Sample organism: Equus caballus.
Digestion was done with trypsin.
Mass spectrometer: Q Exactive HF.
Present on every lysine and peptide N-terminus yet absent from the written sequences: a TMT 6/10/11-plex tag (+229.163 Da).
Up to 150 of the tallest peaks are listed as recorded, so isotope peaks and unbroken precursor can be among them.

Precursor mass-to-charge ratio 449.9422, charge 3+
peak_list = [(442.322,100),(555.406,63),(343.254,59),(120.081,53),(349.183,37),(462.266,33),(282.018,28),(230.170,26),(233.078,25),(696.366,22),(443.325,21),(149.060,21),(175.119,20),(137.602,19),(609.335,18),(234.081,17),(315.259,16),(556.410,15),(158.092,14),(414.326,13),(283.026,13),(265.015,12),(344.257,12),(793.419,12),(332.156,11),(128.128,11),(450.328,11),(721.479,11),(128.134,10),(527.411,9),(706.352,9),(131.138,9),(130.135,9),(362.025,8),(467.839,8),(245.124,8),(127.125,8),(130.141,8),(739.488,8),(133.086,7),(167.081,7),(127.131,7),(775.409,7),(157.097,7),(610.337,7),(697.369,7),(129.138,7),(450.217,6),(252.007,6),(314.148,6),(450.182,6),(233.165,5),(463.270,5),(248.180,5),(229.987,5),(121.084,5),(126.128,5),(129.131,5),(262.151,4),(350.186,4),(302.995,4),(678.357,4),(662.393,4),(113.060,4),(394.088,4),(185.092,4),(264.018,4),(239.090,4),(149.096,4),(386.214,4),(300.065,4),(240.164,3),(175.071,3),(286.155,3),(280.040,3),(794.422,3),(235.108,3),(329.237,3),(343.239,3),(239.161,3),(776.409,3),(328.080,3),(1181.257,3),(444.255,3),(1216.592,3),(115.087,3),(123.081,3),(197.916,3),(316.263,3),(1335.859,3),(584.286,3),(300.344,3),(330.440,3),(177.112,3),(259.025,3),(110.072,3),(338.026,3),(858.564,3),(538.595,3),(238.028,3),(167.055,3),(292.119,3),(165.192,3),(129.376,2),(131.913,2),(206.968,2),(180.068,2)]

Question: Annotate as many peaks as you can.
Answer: 120.081: imm F, 121.084: imm F isotope, 126.128: reporter, 127.125: reporter, 127.131: reporter, 128.128: reporter, 128.134: reporter, 129.131: reporter, 129.138: reporter, 130.135: reporter, 130.141: reporter, 131.138: reporter, 157.097: int. PS-CO, 158.092: y1-NH3, 167.081: int. PS-H2O, 175.071: int. SS, 175.119: y1, 185.092: int. PS, 230.170: whole tag, 235.108: int. SF, 245.124: y2-NH3, 262.151: y2, 315.259: a1, 316.263: a1 isotope, 332.156: y3-NH3, 343.254: b1, 344.257: b1 isotope, 349.183: y3, 350.186: y3 isotope, 414.326: a2, 442.322: b2, 443.325: b2 isotope, 444.255: y4-H2O, 462.266: y4, 463.270: y4 isotope, 527.411: a3, 555.406: b3, 556.410: b3 isotope, 609.335: y5, 610.337: y5 isotope, 678.357: y6-H2O, 696.366: y6, 697.369: y6 isotope, 721.479: b5-H2O, 739.488: b5, 775.409: y7-H2O, 776.409: y7-H2O isotope, 793.419: y7, 794.422: y7 isotope

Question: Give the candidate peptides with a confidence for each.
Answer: LVLPSFISSR
Probability correct: 99%

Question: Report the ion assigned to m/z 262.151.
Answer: mz=262.151; ion=y2; description=the last 2 residues (SR), charge 1+

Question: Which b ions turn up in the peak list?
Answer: b1, b2, b3 and b5.

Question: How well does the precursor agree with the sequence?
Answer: Calculation gives m/z 449.9448, hence an error of -5.7 ppm.